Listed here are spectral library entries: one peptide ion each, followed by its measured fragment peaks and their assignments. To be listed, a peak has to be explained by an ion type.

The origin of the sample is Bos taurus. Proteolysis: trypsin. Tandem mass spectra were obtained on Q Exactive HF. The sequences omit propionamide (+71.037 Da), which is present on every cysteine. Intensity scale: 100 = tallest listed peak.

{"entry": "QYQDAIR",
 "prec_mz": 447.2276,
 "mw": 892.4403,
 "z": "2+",
 "peakList": {"84.045": [26, "Q-NH3 immonium"], "86.097": [100, "L/I immonium"], "88.040": [7, "D immonium"], "101.071": [26, "a1"], "136.076": [28, "Y immonium"], "175.119": [48, "y1"], "264.134": [8, "a2"], "274.117": [9, "b2-H2O"], "275.102": [9, "b2-NH3"], "288.203": [11, "y2"], "292.129": [8, "b2"], "359.241": [24, "y3"], "403.160": [8, "b3-NH3"], "438.223": [74, "precursor-H2O^2"], "474.266": [34, "y4"], "585.297": [14, "y5-NH3"], "602.323": [29, "y5"]}}
Chance of being right: 99%

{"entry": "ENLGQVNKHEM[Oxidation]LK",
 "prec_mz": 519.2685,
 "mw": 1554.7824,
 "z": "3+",
 "peakList": {"110.071": [12, "H immonium"], "129.102": [56, "y1-H2O"], "130.086": [17, "y1-NH3"], "147.113": [25, "y1"], "186.088": [25, "int. GQ"], "216.099": [9, "a2"], "226.083": [42, "b2-H2O"], "244.092": [32, "b2"], "339.164": [16, "b3-H2O"], "396.187": [12, "b4-H2O"], "407.228": [9, "y3"], "458.240": [13, "y7^2"], "507.776": [23, "y8^2"], "513.265": [29, "precursor-H2O^3"], "536.274": [11, "y4"], "563.290": [17, "y9-NH3^2"], "568.315": [47, "y10-CH4SO^2"], "591.308": [15, "y10-H2O^2"], "591.800": [20, "y10-NH3^2"], "600.314": [100, "y10^2"], "624.856": [17, "y11-CH4SO^2"], "656.857": [31, "y11^2"], "673.338": [23, "y5"], "801.419": [10, "y6"], "915.459": [12, "y7"], "1014.529": [8, "y8"]}}
Chance of being right: 99%

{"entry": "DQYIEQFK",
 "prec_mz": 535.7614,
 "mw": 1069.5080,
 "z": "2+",
 "peakList": {"84.045": [9, "E-H2O immonium"], "84.081": [27, "K-NH3 immonium"], "86.097": [49, "L/I immonium"], "88.040": [34, "a1"], "101.071": [7, "Q immonium"], "102.055": [6, "E immonium"], "120.081": [13, "F immonium"], "129.102": [45, "y1-H2O"], "130.086": [12, "y1-NH3"], "136.076": [22, "Y immonium"], "147.113": [23, "y1"], "216.098": [9, "a2"], "226.082": [18, "b2-H2O"], "227.066": [37, "b2-NH3"], "240.098": [6, "int. EQ-H2O"], "243.133": [5, "int. IE"], "244.093": [100, "b2"], "258.107": [9, "int. EQ"], "276.133": [3, "int. QF"], "276.170": [4, "y2-H2O"], "277.154": [8, "y2-NH3"], "294.181": [31, "y2"], "371.191": [9, "int. IEQ"], "390.130": [5, "b3-NH3"], "404.230": [10, "y3-H2O"], "405.217": [13, "y3-NH3"], "406.200": [6, "int. YIE"], "407.155": [12, "b3"], "422.239": [12, "y3"], "469.242": [3, "y7-H2O^2"], "533.271": [14, "y4-H2O"], "551.282": [39, "y4"], "664.367": [38, "y5"], "827.428": [55, "y6"], "938.452": [4, "y7-NH3"]}}
Chance of being right: 99%

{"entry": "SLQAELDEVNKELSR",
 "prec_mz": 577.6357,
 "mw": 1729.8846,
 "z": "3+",
 "peakList": {"173.128": [100, "a2"], "175.119": [18, "y1"], "200.104": [10, "int. QA"], "201.124": [25, "b2"], "242.150": [11, "int. LQ"], "262.153": [8, "y2"], "329.182": [10, "b3"], "375.236": [8, "y3"], "487.768": [10, "y8^2"], "504.279": [13, "y4"], "545.277": [21, "y9^2"], "601.817": [18, "y10^2"], "632.372": [8, "y5"], "657.338": [13, "y11-H2O^2"], "657.829": [11, "y11-NH3^2"], "666.341": [17, "y11^2"], "701.861": [58, "y12^2"], "746.415": [15, "y6"], "756.885": [10, "y13-H2O^2"], "757.376": [58, "b7"], "765.889": [15, "y13^2"], "845.486": [9, "y7"], "974.523": [12, "y8"], "1089.556": [16, "y9"], "1202.638": [11, "y10"]}}
Chance of being right: 99%

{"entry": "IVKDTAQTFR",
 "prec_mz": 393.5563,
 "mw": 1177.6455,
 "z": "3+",
 "peakList": {"84.045": [11, "Q-NH3 immonium"], "84.081": [27, "K-NH3 immonium"], "86.097": [100, "L/I immonium"], "101.072": [13, "Q immonium"], "120.081": [10, "F immonium"], "175.119": [32, "y1"], "185.164": [25, "a2"], "213.159": [6, "b2"], "322.188": [5, "y2"], "423.236": [17, "y3"], "475.240": [7, "y8-NH3^2"], "483.751": [15, "y8^2"], "533.282": [7, "y9^2"], "534.275": [6, "y4-NH3"], "551.294": [14, "y4"], "622.331": [4, "y5"], "723.370": [5, "y6"], "821.375": [4, "y7-NH3"], "838.409": [16, "y7"]}}
Chance of being right: 99%

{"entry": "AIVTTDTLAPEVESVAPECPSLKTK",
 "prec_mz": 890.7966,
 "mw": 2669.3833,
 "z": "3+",
 "peakList": {"185.128": [67, "b2"], "248.159": [13, "y2"], "284.196": [28, "b3"], "312.153": [16, "int. DTL-H2O"], "330.164": [12, "int. DTL"], "455.211": [21, "int. PEVE"], "673.425": [22, "y6"], "892.956": [41, "y16^2"], "928.476": [31, "y17^2"], "1073.554": [100, "y9"], "1093.052": [17, "y20^2"], "1143.577": [18, "y21^2"], "1144.602": [46, "y10"], "1243.660": [15, "y11"], "1459.738": [21, "y13"], "1784.892": [37, "y16"]}}
Chance of being right: 90%